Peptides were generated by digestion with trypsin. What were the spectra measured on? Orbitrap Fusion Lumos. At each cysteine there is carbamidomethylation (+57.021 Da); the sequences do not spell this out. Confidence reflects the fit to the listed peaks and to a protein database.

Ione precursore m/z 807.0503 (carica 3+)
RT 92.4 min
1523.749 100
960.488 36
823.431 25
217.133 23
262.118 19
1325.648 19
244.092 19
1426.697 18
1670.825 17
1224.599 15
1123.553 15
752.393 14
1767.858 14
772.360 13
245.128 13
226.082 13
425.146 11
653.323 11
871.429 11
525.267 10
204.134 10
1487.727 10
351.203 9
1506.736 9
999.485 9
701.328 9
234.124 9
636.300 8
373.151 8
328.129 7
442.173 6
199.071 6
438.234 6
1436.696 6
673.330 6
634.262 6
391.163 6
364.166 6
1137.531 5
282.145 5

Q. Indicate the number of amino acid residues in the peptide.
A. 21 amino acid residues.

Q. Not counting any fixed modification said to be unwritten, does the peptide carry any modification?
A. Negative.

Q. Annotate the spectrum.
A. y2 at 204.134 | int(FP-CO) at 217.133 | b2-H2O at 226.082 | int(NF-CO) at 234.124 | b2 at 244.092 | int(FP) at 245.128 | int(NF) at 262.118 | y3 at 351.203 | b3-H2O at 373.151 | b3 at 391.163 | y4 at 438.234 | y5 at 525.267 | b5-H2O at 634.262 | y6-NH3 at 636.300 | y6 at 653.323 | int(PTTTYH) at 701.328 | y7 at 752.393 | y8 at 823.431 | y9 at 960.488 | y10 at 1123.553 | y11 at 1224.599 | y12 at 1325.648 | y13 at 1426.697 | y14 at 1523.749 | y15 at 1670.825 | y16 at 1767.858

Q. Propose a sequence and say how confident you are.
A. ENFNFPFPTTTYHAVQSSFGK
Reliability: high

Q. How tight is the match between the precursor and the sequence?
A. Expected m/z 807.0500; deviation +0.4 ppm.

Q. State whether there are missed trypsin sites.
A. None present.